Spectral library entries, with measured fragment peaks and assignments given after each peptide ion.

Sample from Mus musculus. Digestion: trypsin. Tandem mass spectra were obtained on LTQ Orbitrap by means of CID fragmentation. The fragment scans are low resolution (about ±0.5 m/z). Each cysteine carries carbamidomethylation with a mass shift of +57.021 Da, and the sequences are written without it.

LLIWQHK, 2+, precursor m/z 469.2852
(199.2 0.22) <a(2)>, (200.2 0.02), (227.1 0.26) <b(2)>, (295.4 0.02), (340.4 0.06) <b(3)>, (352.1 0.02), (355.4 0.03), (356.3 0.57) <y(5)(2+)>,
(357.3 0.04), (369.3 0.06), (394.5 0.02), (395.4 0.02), (397.3 0.06), (408.6 0.03), (409.6 0.03), (412.7 0.35) <y(6)(2+)>,
(413.4 0.04), (420.3 0.10), (422.4 0.02), (428.4 0.14), (433.2 0.04), (434.1 0.03), (446.9 0.04), (450.4 0.05),
(451.4 0.13), (452.4 0.07), (453.3 0.04), (455.0 0.03), (459.7 0.08), (460.6 0.16) <parent-18(2+)>, (463.4 0.03), (482.6 0.05),
(498.5 0.02), (510.5 0.08), (511.4 0.02), (514.7 0.07), (517.0 0.02), (520.0 0.03), (526.4 0.04) <b(4)>, (529.7 0.03),
(531.6 0.02), (541.5 0.09), (552.7 0.07), (571.7 0.03), (572.5 0.02), (573.9 0.03), (580.5 0.05), (581.7 0.04),
(589.2 0.02), (598.4 0.53) <y(4)>, (599.3 0.04) <y(4)+i>, (601.6 0.02), (617.9 0.02), (646.5 0.04), (651.6 0.02), (654.6 0.03) <b(5)>,
(693.6 0.05), (700.6 0.02), (711.5 1.00) <y(5)>, (712.5 0.13) <y(5)+i>, (763.6 0.02), (789.6 0.02), (791.7 0.09) <b(6)>, (824.6 0.04) <y(6)>
Probability correct: 99%